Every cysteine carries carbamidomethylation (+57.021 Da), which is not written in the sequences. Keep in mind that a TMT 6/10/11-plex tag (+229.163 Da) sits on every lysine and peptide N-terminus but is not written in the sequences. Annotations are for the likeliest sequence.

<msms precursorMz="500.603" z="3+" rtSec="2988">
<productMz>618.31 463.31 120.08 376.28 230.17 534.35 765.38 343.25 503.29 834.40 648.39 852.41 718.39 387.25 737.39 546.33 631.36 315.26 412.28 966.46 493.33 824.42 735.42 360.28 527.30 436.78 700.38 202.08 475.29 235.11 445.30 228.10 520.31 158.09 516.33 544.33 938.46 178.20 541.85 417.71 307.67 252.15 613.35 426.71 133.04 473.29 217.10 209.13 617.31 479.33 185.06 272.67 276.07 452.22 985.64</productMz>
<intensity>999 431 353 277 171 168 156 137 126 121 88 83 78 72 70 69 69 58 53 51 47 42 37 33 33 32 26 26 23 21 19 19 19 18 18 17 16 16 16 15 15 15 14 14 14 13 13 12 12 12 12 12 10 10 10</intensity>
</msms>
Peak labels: 120.08 imm F; 133.04 imm C(cam); 202.08 SN internal; 217.10 FS-H2O internal; 230.17 whole tag; 235.11 FS internal; 276.07 CD internal; 315.26 a1; 343.25 b1; 376.28 y1; 445.30 y2-H2O; 463.31 y2; 475.29 a2; 503.29 b2; 516.33 y3-H2O; 534.35 y3; 618.31 b3; 631.36 y4-NH3; 648.39 y4; 718.39 y5-NH3; 735.42 y5; 737.39 a4; 765.38 b4; 824.42 a5; 834.40 b5-H2O; 852.41 b5; 938.46 a6; 966.46 b6
Assignment: ICDFSNASK (99%)
Molecular formula: C59[13C]8H108N14[15N]2O20S; Share of listed intensity explained: 85%; Cleavages seen: 8 of 8; Protein match: Peroxisomal multifunctional enzyme type 2 (Hsd17b4, P51660); Location: 276-284; Species: Mus musculus; Measured neutral mass: 1498.787 Da; Residues the ladder does not order: none

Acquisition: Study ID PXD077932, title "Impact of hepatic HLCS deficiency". The sample material stems from Mus musculus. Sample details: run type: fraction series; material: liver; genotype: Hlcs floxed; time: 24 h fasted; tmt mix: eGFP-injected control and iCre-injected Hlcs liver knockout; fraction: 7. The peptides come from proteins digested with trypsin. Tandem mass spectra were obtained on Orbitrap Fusion Lumos by means of HCD fragmentation.